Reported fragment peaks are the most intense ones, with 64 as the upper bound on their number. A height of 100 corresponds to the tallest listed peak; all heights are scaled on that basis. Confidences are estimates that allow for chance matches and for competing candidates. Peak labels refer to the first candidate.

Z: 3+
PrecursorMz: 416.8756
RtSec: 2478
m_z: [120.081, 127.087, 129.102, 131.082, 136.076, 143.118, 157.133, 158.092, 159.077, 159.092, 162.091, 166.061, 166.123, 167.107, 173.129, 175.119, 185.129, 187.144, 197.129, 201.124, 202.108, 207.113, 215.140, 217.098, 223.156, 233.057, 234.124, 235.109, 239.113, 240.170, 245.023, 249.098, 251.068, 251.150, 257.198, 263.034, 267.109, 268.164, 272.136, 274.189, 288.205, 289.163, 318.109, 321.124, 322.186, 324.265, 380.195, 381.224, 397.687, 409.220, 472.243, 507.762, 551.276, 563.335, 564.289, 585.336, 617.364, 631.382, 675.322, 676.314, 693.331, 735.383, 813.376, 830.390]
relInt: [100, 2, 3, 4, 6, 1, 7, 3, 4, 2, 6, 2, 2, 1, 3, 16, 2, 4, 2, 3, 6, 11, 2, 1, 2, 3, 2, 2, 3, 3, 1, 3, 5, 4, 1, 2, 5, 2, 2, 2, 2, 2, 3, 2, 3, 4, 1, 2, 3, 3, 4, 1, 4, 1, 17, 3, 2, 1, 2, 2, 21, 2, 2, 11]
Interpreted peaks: 120.081: immonium F, 131.082: int. SA-CO, 157.133: int. AL-CO, 158.092: y1-NH3, 159.077: int. SA, 175.119: y1, 185.129: int. AL, 207.113: a2, 217.098: b2-H2O, 223.156: int. LH-CO, 235.109: b2, 239.113: int. HE-CO, 249.098: int. HE-H2O, 251.150: int. LH, 267.109: int. HE, 272.136: y2-NH3, 289.163: y2, 322.186: int. ALH, 380.195: int. LHE, 409.220: int. SALH, 472.243: y7²⁺, 507.762: y8²⁺, 551.276: y9²⁺, 564.289: y4, 675.322: y5-H2O, 676.314: y5-NH3, 693.331: y5, 813.376: y6-NH3, 830.390: y6
Proposed peptide: FSALHEFQNR
Confidence: firm
Molecular formula: C56H81N17O16; Matched intensity: 73%; Bonds covered: 8 of 9; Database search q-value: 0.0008; Protein: Glycogen [starch] synthase (PTSG_03493, F2U5S0); Position in protein: 300-309; Organism: Salpingoeca rosetta; Observed mass: 1247.605 Da; Residues the ladder does not order: F7-Q8

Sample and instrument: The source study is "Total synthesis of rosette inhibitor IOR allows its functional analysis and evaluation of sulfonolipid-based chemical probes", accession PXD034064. The protein sample was treated with trypsin for digestion.